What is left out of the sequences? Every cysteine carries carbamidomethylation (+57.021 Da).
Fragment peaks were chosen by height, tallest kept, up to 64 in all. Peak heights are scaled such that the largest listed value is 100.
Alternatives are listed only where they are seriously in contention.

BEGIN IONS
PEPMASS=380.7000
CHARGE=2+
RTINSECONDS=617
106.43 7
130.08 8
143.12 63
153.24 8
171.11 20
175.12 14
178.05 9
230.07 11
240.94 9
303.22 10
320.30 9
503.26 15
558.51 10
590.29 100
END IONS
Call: AVSAQER (prob. 95%)
Mods: none | Calculated mass: 759.3875 Da | Intensity explained: 72% | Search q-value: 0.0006
Explained peaks:
a2: 143.12
b2: 171.11
y1: 175.12
y4: 503.26
y5: 590.29

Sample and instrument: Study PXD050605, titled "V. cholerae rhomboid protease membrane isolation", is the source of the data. The sample is from Vibrio cholerae O1 biovar El Tor str. N16961. Proteins were cut into peptides with trypsin. What were the spectra measured on? Orbitrap Fusion Lumos.